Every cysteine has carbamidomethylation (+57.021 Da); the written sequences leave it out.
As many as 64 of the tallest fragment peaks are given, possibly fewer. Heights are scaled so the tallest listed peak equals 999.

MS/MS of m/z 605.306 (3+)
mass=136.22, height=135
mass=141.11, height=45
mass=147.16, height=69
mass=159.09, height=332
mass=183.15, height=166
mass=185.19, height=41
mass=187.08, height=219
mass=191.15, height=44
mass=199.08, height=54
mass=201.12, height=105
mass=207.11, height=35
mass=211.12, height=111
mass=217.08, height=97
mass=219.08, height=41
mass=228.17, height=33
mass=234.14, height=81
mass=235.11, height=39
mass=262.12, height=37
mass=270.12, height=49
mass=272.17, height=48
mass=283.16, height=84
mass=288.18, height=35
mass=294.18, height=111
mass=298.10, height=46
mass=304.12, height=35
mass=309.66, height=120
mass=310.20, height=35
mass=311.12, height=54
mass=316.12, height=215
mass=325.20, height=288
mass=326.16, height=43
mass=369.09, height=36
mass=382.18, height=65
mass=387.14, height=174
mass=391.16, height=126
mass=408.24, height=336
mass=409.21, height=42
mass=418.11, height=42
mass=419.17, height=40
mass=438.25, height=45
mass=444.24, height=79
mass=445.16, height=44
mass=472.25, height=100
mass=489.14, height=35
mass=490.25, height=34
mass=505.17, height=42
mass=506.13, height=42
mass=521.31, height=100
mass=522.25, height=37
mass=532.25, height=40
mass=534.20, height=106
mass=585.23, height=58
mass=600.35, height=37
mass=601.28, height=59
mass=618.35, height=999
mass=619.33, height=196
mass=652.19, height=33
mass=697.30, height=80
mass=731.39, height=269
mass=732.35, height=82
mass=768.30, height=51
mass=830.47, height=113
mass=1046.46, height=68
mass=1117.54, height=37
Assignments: 147.16: y1, 294.18: y2, 408.24: y3, 521.31: y4, 618.35: y5, 309.66: y5(2+), 731.39: y6, 830.47: y7, 1117.54: y10, 187.08: b2, 316.12: b3, 387.14: b4, 534.20: b5, 697.30: b6, 768.30: b7, 391.16: y3-17, 600.35: y5-18, 601.28: y5-17, 298.10: b3-18, 369.09: b4-18, 159.09: a2, 288.18: a3, 136.22: immonium Y, 409.21: y3 13C, 522.25: y4 13C, 619.33: y5 13C, 732.35: y6 13C
Sequence: DAEAFYASEVLPINFK
Conf.: 99%
PTMs: none
Chemical formula: C85H124N18O26
Calculated monoisotopic mass: 1812.8934 Da
Matched intensity: 64%
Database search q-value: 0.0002
Measured neutral mass: 1812.896 Da
Order taken from the database: D1-A2, S8-E9

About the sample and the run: The proteins were cleaved with trypsin. The experiment used HCD for fragmentation. Fragment m/z values are accurate only to about 0.5.